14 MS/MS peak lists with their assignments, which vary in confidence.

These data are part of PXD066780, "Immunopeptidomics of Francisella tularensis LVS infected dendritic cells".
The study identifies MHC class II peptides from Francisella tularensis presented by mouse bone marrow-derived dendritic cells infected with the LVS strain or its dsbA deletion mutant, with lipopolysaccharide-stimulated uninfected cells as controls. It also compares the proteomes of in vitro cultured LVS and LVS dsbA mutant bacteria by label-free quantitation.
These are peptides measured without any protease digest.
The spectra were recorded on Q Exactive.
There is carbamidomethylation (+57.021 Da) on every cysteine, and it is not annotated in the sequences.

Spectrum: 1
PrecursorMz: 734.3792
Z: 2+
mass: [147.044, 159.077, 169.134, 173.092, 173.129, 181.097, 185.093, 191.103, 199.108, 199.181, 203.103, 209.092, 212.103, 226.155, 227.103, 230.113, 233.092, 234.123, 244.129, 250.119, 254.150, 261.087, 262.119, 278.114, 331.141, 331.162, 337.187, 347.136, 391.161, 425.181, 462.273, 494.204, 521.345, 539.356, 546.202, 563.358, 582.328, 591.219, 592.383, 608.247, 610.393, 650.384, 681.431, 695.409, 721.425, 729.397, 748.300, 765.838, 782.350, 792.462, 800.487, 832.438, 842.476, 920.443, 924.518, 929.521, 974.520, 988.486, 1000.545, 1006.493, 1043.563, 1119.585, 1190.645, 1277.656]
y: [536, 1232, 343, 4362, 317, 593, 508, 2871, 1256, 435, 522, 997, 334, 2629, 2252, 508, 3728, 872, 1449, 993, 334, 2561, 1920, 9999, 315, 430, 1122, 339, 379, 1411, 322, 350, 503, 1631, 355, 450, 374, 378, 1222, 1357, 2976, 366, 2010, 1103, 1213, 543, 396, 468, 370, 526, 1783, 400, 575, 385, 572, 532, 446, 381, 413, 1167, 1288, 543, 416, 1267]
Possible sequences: unknown

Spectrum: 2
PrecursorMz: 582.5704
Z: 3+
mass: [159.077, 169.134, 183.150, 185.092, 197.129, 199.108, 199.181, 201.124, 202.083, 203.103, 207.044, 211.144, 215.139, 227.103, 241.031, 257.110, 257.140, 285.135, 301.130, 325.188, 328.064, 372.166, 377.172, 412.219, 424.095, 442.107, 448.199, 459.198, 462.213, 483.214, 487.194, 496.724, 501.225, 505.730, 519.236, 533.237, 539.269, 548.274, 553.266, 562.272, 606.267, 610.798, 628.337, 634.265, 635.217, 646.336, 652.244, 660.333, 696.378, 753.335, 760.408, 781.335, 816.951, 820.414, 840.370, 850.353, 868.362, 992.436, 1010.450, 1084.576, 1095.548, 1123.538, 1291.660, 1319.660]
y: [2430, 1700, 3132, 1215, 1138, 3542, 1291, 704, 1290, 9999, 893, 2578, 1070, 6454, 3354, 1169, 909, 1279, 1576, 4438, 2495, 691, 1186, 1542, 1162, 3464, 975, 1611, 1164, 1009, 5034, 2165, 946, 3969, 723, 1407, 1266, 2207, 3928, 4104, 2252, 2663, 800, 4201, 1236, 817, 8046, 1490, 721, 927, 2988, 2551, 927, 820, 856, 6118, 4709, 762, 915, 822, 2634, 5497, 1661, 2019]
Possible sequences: no peptide assigned

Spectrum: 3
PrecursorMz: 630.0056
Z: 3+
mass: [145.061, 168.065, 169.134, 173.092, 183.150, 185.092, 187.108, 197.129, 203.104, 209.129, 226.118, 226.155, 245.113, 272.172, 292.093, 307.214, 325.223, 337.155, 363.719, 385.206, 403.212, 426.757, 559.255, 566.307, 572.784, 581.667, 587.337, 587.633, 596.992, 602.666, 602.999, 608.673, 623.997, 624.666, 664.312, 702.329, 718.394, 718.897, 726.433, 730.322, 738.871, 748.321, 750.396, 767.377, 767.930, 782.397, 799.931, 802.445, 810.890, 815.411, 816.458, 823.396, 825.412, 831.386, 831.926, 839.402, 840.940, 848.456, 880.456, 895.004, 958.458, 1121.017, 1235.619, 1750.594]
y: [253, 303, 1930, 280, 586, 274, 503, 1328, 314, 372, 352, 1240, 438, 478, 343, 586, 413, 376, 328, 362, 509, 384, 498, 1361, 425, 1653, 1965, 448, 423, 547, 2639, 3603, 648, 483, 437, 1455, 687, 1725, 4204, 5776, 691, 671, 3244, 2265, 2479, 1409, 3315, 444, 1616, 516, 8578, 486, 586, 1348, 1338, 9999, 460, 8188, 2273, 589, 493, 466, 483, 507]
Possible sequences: unassigned

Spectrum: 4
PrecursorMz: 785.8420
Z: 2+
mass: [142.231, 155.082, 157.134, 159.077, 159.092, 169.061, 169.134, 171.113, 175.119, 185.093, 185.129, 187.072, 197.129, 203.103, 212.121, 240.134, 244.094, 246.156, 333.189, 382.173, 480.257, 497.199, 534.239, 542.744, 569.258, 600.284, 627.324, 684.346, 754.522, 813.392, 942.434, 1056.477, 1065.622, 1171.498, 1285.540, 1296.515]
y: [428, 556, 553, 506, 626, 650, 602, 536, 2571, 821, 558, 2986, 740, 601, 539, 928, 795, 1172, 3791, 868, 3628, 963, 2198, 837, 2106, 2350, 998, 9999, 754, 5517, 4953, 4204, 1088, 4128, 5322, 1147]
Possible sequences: no peptide assigned

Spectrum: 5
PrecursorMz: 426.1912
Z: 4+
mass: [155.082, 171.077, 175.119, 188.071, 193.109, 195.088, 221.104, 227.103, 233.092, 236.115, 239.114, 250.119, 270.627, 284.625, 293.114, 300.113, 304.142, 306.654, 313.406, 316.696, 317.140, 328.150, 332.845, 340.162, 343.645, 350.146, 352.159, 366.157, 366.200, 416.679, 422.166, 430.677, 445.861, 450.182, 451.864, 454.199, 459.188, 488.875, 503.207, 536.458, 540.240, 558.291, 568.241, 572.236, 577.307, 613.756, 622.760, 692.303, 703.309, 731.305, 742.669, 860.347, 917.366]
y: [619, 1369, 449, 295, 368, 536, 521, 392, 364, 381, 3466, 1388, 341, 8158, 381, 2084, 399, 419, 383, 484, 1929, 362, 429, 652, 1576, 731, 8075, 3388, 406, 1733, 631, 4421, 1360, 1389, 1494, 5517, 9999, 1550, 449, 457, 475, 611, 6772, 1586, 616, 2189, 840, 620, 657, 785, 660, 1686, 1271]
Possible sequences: unknown

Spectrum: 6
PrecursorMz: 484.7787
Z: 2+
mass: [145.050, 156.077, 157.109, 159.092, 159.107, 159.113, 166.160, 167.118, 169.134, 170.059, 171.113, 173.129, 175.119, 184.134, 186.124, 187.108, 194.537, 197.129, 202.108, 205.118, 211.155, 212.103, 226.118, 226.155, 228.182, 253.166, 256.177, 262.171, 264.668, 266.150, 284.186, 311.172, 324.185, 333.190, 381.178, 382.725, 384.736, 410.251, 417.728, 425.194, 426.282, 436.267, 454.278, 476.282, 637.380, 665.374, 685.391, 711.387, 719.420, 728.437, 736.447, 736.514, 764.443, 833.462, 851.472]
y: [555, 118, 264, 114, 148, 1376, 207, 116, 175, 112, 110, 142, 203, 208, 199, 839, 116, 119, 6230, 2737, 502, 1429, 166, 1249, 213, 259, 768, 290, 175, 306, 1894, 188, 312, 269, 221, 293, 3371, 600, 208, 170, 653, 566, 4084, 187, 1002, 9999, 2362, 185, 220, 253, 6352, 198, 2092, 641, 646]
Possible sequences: no reliable match

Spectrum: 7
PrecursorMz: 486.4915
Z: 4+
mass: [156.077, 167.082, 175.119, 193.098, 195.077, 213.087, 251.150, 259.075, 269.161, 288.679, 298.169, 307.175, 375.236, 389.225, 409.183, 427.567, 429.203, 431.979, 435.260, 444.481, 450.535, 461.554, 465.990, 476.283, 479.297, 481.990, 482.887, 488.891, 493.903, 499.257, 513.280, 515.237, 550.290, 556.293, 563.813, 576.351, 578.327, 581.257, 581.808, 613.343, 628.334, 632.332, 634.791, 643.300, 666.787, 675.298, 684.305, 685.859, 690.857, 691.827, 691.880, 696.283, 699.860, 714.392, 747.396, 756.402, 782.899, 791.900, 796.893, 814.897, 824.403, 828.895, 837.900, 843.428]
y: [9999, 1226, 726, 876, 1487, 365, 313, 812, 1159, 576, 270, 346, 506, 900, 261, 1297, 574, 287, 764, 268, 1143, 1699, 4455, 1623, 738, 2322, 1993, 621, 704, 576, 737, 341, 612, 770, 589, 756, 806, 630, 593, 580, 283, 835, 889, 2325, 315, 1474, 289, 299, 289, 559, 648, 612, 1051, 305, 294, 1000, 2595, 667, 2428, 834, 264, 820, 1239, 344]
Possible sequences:
- EM[Oxidation]EKEDRRYNPPIIH [0.95]
PTMs: oxidation on M2
Error: +0.1 ppm
Explained intensity: 39%
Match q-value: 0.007
Source protein: C-C motif chemokine 6 (Ccl6, P27784)
Species: Mus musculus
Interpreted peaks: 156.077 -> y1, 481.990 -> precursor-H2O 4+, 675.298 -> b10-H2O 2+, 427.567 -> y10 3+, 837.900 -> b13 2+, 269.161 -> y2, 389.225 -> y9 3+, 632.332 -> y10-NH3 2+, 828.895 -> b13-H2O 2+, 259.075 -> b2-H2O, 556.293 -> y13 3+, 576.351 -> y5, 479.297 -> y4, 513.280 -> y12 3+, 488.891 -> b11 3+, 288.679 -> y5 2+, 213.087 -> b2-CH4SO, 251.150 -> y2-H2O, 684.305 -> b10 2+

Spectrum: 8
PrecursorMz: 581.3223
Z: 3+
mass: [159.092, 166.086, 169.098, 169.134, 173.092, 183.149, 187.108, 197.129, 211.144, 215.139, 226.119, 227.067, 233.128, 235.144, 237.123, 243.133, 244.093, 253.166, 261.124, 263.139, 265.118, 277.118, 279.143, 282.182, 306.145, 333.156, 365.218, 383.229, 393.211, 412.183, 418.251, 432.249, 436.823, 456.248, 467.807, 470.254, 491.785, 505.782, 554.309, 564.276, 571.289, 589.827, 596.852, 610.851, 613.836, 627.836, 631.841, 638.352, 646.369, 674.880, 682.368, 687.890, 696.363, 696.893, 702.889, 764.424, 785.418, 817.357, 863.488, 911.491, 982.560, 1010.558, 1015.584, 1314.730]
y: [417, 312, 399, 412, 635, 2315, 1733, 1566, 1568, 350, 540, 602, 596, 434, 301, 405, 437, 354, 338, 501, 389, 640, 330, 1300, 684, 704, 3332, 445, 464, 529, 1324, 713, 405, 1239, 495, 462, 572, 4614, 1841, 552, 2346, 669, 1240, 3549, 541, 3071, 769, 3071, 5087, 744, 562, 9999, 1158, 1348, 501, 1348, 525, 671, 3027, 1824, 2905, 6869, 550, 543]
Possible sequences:
- VPYPRIHFPLATYAP [0.95]
PTMs: none
Error: +5.7 ppm
Explained intensity: 60%
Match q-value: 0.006
Interpreted peaks: 687.890 -> b12-H2O 2+, 1010.558 -> b8, 646.369 -> b11 2+, 505.782 -> b8 2+, 610.851 -> b10 2+, 863.488 -> b7, 982.560 -> a8, 183.149 -> internal-PL-CO, 554.309 -> b9 2+, 187.108 -> y2, 211.144 -> internal-PL, 197.129 -> b2, 696.893 -> b12 2+, 764.424 -> internal-PYPRIH, 282.182 -> internal-PLA, 432.249 -> b7 2+, 173.092 -> internal-AT, 233.128 -> internal-PY-CO, 383.229 -> internal-PLAT, 169.134 -> a2, 169.098 -> y2-H2O, 265.118 -> internal-TY, 261.124 -> internal-PY, 237.123 -> internal-TY-CO

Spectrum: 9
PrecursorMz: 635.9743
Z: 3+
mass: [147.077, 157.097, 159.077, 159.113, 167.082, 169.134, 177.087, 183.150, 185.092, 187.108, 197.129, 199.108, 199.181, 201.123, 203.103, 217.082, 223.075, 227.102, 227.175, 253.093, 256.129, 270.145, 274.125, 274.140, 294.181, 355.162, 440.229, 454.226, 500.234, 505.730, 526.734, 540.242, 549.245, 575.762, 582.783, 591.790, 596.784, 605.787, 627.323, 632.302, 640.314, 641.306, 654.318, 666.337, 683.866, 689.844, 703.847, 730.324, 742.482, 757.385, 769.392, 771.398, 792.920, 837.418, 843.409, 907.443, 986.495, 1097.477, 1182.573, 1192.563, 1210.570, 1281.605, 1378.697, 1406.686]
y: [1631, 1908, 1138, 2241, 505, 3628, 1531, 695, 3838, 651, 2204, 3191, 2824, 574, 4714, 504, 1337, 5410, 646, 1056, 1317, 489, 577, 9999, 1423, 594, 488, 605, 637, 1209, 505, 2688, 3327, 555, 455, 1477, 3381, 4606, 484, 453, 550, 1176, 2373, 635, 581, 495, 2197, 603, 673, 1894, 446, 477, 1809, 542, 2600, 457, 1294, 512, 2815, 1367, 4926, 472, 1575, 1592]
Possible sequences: not identified

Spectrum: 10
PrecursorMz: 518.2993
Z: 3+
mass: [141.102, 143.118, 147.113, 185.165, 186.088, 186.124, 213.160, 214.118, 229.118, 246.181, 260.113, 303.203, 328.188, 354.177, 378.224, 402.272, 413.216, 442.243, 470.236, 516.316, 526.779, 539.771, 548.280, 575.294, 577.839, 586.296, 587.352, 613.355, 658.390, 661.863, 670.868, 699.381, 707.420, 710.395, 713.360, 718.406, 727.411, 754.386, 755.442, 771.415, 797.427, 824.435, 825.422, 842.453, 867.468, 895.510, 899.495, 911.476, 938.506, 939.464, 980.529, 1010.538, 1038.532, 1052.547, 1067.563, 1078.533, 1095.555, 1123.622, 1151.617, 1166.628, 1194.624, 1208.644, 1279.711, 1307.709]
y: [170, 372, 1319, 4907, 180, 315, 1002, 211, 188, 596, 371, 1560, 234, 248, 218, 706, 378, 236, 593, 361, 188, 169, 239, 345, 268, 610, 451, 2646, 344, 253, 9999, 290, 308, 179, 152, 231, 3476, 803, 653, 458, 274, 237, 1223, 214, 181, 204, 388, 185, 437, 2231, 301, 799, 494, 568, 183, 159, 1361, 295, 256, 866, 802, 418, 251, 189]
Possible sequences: unidentified

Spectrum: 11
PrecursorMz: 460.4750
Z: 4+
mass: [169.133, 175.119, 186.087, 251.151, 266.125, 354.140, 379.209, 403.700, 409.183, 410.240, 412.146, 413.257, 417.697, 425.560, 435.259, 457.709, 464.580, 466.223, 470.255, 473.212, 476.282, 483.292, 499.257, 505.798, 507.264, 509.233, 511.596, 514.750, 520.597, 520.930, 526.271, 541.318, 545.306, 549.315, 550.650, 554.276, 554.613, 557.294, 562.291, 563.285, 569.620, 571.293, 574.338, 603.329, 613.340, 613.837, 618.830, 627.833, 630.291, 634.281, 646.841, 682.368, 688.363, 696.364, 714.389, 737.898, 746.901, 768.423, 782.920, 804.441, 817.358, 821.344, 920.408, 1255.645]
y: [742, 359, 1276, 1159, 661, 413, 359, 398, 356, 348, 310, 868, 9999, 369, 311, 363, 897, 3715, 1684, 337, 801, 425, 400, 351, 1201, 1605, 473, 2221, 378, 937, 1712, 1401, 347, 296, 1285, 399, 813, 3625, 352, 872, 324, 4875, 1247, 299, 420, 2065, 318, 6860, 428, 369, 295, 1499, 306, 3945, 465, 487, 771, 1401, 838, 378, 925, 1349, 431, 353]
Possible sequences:
- TPAEPGLRSNSGDPAEAIG [0.30]
Interpreted peaks: 557.294 -> y6, 804.441 -> b8-H2O

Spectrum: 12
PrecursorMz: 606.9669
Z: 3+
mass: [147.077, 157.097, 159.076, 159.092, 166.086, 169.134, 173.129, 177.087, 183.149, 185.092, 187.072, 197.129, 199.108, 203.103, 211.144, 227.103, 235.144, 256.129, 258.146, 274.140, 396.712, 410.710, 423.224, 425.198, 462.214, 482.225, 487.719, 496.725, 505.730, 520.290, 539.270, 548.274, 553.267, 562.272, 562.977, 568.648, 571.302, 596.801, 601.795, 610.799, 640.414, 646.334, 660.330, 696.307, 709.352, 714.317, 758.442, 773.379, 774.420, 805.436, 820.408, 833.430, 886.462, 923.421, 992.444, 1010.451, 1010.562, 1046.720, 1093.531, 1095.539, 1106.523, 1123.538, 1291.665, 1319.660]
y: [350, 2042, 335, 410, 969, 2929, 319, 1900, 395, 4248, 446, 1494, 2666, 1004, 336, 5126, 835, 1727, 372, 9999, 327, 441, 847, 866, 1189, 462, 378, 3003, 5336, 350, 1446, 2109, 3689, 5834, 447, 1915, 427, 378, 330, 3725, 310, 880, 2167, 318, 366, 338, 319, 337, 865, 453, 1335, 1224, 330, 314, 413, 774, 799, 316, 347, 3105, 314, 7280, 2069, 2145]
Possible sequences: no reliable match

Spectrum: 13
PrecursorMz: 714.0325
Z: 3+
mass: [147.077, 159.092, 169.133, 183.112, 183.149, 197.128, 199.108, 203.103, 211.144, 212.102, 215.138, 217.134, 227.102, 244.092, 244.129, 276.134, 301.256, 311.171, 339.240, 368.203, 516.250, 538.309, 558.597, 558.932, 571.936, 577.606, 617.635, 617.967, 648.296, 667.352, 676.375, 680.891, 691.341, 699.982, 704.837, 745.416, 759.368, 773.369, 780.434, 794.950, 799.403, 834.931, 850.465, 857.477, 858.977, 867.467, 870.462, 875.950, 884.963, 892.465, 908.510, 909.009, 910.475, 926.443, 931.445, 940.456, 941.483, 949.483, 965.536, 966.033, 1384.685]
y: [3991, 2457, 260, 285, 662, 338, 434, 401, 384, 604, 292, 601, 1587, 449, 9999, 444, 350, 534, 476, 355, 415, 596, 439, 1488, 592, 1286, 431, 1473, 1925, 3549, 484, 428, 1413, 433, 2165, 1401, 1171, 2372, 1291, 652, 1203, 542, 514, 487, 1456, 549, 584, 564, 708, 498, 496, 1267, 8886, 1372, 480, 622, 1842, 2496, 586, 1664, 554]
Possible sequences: not identified

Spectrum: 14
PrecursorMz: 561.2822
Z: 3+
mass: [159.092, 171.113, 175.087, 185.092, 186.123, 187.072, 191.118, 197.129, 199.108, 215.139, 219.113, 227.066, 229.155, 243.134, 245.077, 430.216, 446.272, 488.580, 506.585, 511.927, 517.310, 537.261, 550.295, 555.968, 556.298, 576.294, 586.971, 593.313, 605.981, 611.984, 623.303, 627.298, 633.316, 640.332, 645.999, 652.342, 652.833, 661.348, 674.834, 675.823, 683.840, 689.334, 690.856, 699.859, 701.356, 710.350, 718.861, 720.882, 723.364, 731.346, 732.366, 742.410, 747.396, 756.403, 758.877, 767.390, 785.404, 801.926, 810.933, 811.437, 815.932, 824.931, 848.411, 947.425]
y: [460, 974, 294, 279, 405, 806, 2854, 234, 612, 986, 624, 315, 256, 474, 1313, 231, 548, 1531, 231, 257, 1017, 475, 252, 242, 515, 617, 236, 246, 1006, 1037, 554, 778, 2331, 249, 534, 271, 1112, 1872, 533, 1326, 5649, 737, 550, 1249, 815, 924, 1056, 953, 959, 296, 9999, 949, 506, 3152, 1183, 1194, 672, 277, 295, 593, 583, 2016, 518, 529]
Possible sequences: no confident match